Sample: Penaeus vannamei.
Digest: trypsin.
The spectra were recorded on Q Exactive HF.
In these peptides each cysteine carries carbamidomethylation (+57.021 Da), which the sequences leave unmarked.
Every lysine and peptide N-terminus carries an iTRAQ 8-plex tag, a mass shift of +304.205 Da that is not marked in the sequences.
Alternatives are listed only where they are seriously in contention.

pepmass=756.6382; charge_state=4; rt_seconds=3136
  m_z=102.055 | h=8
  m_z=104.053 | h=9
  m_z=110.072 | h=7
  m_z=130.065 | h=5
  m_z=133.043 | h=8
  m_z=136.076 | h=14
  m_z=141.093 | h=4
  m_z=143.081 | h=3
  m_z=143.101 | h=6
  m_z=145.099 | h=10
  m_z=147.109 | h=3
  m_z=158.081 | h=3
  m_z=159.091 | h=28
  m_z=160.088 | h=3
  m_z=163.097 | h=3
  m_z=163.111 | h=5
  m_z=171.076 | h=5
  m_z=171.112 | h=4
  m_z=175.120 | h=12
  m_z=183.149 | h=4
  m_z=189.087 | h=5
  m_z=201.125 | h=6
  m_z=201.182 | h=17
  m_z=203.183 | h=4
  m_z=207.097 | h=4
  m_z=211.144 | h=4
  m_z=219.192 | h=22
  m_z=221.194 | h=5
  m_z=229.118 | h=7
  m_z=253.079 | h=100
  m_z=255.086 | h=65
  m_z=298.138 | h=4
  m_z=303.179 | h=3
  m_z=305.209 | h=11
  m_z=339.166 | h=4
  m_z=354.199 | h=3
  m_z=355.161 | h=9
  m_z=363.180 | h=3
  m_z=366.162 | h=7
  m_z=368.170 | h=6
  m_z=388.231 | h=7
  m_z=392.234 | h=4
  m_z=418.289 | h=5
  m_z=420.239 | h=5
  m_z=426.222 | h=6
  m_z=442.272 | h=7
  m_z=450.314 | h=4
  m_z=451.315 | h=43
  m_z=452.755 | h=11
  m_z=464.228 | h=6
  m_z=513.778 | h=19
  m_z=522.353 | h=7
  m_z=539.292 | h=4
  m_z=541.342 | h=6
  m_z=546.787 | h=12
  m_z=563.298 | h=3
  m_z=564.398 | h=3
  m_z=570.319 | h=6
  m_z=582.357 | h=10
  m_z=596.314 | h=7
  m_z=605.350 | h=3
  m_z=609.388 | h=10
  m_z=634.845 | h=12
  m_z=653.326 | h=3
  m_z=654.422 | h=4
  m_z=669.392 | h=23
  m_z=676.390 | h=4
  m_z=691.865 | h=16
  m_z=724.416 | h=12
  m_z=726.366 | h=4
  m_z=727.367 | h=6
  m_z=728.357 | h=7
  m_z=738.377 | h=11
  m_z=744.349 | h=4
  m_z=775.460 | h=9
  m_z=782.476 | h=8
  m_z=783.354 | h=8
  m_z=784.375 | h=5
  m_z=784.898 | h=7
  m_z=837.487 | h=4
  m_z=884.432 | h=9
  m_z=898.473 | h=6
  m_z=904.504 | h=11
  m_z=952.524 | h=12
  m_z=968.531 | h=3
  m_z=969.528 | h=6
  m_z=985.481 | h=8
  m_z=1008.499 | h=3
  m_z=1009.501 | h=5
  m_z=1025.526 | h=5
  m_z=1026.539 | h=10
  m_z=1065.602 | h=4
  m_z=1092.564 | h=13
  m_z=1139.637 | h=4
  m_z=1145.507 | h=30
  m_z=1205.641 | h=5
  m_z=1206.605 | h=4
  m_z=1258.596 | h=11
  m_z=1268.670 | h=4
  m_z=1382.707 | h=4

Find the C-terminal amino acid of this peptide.
Lysine (K)

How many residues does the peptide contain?
22 residues long.

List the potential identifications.
1. HVIEADGLENWLSGDDGEISMK	99%

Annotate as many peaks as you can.
102.06: E immonium
104.05: M immonium
110.07: H immonium
159.09: W immonium
305.21: cleaved tag
392.23: b4++
442.27: b1
451.32: y1
513.78: b7++
541.34: b2
570.32: b8++
582.36: y2
634.85: b9++
654.42: b3
669.39: y3
691.87: b10++
728.36: y11++
782.48: y4
784.90: b11++
968.53: y6
969.53: b6
1026.54: b7
1139.64: b8
1268.67: b9
1382.71: b10

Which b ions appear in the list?
b1, b2, b3, b4, b6, b7, b8, b9, b10 and b11.

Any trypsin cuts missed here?
It has none.

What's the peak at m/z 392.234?
The ion b4++ accounts for m/z 392.234: the first 4 residues (HVIE), charge 2+.

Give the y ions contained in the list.
y1, y2, y3, y4, y6 and y11.